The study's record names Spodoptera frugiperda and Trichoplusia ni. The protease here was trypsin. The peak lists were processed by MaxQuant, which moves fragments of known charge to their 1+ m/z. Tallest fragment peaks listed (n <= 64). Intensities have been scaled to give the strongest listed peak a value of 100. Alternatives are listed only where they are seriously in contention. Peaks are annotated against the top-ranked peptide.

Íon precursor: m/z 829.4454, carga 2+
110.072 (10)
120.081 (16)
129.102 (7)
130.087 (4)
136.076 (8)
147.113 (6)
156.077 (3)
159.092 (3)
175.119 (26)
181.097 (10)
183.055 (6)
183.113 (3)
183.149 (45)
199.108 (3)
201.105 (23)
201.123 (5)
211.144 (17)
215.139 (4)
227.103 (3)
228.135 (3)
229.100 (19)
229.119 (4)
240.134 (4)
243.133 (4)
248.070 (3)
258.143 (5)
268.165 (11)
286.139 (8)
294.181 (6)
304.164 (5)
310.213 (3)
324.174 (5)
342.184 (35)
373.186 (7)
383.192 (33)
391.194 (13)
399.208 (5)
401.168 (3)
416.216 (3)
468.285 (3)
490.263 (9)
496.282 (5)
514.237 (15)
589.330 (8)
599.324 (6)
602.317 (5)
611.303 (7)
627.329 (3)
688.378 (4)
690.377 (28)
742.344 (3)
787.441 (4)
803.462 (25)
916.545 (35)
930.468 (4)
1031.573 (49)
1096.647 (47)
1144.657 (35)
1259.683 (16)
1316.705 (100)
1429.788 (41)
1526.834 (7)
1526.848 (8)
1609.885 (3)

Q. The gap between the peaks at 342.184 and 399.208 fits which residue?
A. That is a gap of 57.024, so it matches glycine (G) (residue mass 57.021).

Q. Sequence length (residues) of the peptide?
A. 15 residues.

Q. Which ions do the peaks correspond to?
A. y1 +R = 175.12 | y2 +E = 304.16 | y3 +S = 391.19 | y4 +V = 490.26 | y5 +V = 589.33 | y6 +T = 690.38 | y7 +L = 803.46 | y8 +L = 916.55 | y9 +D = 1031.57 | y10 +I = 1144.66 | y11 +D = 1259.68 | y12 +G = 1316.71 | y13 +I = 1429.79 | y14 +P = 1526.85 | b2 +MP = 229.10 | b3 +I = 342.18 | b4 +G = 399.21 | b5 +D = 514.24 | b7 +ID = 742.34 | y3-H2O = 373.19 | b3-H2O = 324.17 | a2 = 201.11 | internal-TV-H2O = 183.11 | internal-PI-CO = 183.15 | internal-TV = 201.12 | internal-PI = 211.14 | internal-LT = 215.14 | internal-DI = 229.12 | internal-PIG = 268.17 | internal-IGD = 286.14 | internal-PIGD = 383.19 | internal-GDID = 401.17 | internal-PIGDID = 611.30

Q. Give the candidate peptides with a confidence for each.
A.
  MPIGDIDLLTVVSER (near certain, 99%)

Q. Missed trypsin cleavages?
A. There are none.